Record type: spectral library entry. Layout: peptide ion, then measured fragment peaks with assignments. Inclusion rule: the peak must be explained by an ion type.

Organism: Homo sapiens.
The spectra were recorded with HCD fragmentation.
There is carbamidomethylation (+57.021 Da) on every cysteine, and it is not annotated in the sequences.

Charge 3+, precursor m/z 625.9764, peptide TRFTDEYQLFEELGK
136.076/100 "Y immonium"
750.340/97 "b6+"
722.374/66 "y6+"
835.456/60 "y7+"
913.403/46 "b7+"
1041.462/45 "b8+"
120.081/37 "F immonium"
129.102/36 "y1-H2O+"
575.305/25 "y5+"
621.299/21 "b5+"
147.113/18 "y1+"
963.517/18 "y8+"
946.485/17 "y8-NH3+"
446.259/16 "y4+"
361.691/13 "y6++"
317.220/12 "y3+"
130.087/12 "y1-NH3+"
204.135/11 "y2+"
277.120/11 "internal FE"
406.163/10 "internal FEE"
473.260/9 "y8-H2O++"
512.236/8 "b8-H2O++"
292.131/8 "internal YQ"
577.779/7 "b9++"
704.367/6 "y6-H2O+"
428.250/5 "y4-H2O+"
242.151/5 "internal QL"
457.204/5 "b7++"
217.082/5 "internal TD"
Estimated confidence: 99%

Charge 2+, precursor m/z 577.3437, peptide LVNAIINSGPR
941.527/100 "y9+"
643.359/94 "y6+"
185.167/64 "a2+"
756.444/54 "y7+"
213.162/47 "b2+"
398.244/34 "b4+"
530.275/31 "y5+"
327.205/27 "b3+"
827.487/25 "y8+"
299.175/18 "internal NAI"
186.089/15 "internal NA"
511.330/14 "b5+"
471.266/10 "y9++"
412.260/10 "internal NAII"
370.249/8 "a4+"
416.230/5 "y4+"
175.121/4 "y1+"
483.333/4 "a5+"
520.802/4 "y10++"
272.175/4 "y2+"
158.094/3 "y1-NH3+"
285.159/3 "internal VNA"
329.194/3 "y3+"
494.304/2 "b5-NH3+"
214.120/2 "internal VN"
185.131/2 "internal AI"
Estimated confidence: 99%